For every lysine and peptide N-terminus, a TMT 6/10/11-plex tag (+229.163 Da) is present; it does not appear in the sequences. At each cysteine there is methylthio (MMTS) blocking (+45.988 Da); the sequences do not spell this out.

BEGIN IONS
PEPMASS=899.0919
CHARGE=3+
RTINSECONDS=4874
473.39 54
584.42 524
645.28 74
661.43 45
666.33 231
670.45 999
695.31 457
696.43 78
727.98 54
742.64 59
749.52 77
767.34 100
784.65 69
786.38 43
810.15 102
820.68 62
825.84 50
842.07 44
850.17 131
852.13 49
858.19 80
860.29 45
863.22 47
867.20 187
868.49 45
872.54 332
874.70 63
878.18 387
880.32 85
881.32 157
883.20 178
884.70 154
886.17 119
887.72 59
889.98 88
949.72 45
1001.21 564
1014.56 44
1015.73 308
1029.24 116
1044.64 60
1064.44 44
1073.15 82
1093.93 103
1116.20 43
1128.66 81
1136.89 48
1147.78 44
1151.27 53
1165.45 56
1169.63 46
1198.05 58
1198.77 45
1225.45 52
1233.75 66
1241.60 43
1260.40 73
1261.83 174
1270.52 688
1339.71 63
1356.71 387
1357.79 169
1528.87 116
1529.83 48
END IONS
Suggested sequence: ASYDTLCVLDGDKDSVNCAR (secure, 99%)
PTMs: only the fixed ones
Formula: C105[13C]8H185N27[15N]2O38S4
Calculated monoisotopic mass: 2694.2527 Da
Error: +0.4 ppm
Explained intensity: 55%
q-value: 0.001
Precursor neutral mass: 2694.254 Da
Annotation: 695.31 y6, 810.15 y7, 584.42 y8++, 1339.71 y10, 670.45 y10++, 727.98 y11++, 784.65 y12++, 1015.73 y16++, 1073.15 y17++, 1198.05 y19++, 666.33 b4, 767.34 b5, 880.32 b6, 1029.24 b7, 1128.66 b8, 1241.60 b9, 1356.71 b10, 1528.87 b12, 1001.21 b14++, 1044.64 b15++, 1093.93 b16++, 1151.27 b17++, 1225.45 b18++, 696.43 y6 isotope, 1357.79 b10 isotope, 1529.83 b12 isotope

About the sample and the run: Sample: Homo sapiens. The digestion used trypsin. MS instrument: Orbitrap Fusion Lumos | fragmentation: CID. Fragment m/z values are accurate only to about 0.5.